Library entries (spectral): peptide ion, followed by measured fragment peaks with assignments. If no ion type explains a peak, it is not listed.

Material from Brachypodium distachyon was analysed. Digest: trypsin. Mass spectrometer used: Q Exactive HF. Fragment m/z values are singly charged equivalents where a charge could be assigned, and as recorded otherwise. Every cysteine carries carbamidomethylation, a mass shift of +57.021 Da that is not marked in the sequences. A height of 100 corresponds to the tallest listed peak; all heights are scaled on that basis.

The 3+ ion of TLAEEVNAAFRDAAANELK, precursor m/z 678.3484
120.081,10.7 [imm F]
129.102,7.6 [y1-H2O]
130.086,5.3 [y1-NH3]
147.113,8.1 [y1]
173.092,4.1 [internal AE-CO]
187.144,100.0 [a2]
201.087,7.8 [internal AE]
215.139,32.2 [b2]
260.197,11.6 [y2]
286.176,7.6 [b3]
330.129,7.2 [internal AEE]
371.229,3.0 [y3-H2O]
574.319,3.0 [y5]
659.325,5.6 [b12 2+]
1390.703,9.8 [y13]
1489.781,9.1 [y14]
1618.817,17.4 [y15]
1747.855,18.9 [y16]
1800.883,3.1 [y17-H2O]
1818.898,62.2 [y17]
Conf.: 0.99

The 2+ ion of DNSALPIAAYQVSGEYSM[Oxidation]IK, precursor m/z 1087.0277
129.102,18.7 [y1-H2O]
136.075,7.0 [imm Y]
147.112,10.0 [y1]
183.149,19.0 [internal LP-CO]
202.082,8.2 [a2]
211.144,17.2 [internal LP]
230.076,13.8 [b2]
282.181,19.2 [internal ALP]
299.099,50.0 [b3-H2O]
317.110,17.5 [b3]
353.219,16.4 [internal PIAA]
370.136,75.5 [b4-H2O]
388.146,54.8 [b4]
473.232,8.6 [a5]
483.217,9.4 [b5-H2O]
484.202,12.8 [b5-NH3]
494.263,8.2 [y4]
501.230,17.0 [b5]
843.391,13.0 [y7]
866.427,10.9 [y8-CH4SO]
930.423,40.5 [y8]
1029.498,15.1 [y9]
1157.542,15.1 [y10]
1320.610,30.4 [y11]
1391.649,26.4 [y12]
1608.819,54.4 [y15-CH4SO]
1672.822,100.0 [y15]
Conf.: 0.99

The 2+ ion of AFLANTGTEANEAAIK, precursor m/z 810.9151
120.081,23.9 [imm F]
129.102,31.3 [y1-H2O]
130.087,11.8 [y1-NH3]
147.113,23.1 [y1]
185.129,10.2 [internal LA]
191.118,43.6 [a2]
216.098,11.2 [internal NT]
219.113,100.0 [b2]
260.198,12.8 [y2]
331.234,11.4 [y3]
332.197,71.5 [b3]
402.270,9.7 [y4]
403.234,8.7 [b4]
531.314,9.7 [y5]
601.298,9.3 [b6-NH3]
716.396,16.1 [y7]
845.438,10.2 [y8]
946.490,11.9 [y9]
1003.501,61.5 [y10]
1104.562,27.9 [y11]
1218.592,41.0 [y12]
1289.633,17.3 [y13]
Conf.: 0.99

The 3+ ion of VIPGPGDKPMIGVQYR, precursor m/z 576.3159
127.087,20.3 [internal PG-CO]
136.076,50.1 [imm Y]
155.081,44.9 [internal PG]
175.119,23.5 [y1]
185.165,100.0 [a2]
213.159,24.7 [b2]
270.108,10.5 [internal PGD]
327.131,19.3 [internal GPGD]
398.204,15.6 [internal PGDK]
424.182,22.7 [internal PGPGD]
466.241,12.1 [y3]
552.277,12.0 [internal PGPGDK]
622.330,60.0 [y5]
735.414,24.2 [y6]
963.506,83.4 [y8]
1360.702,45.6 [y12]
1417.724,49.8 [y13]
1514.775,51.6 [y14]
Conf.: 0.99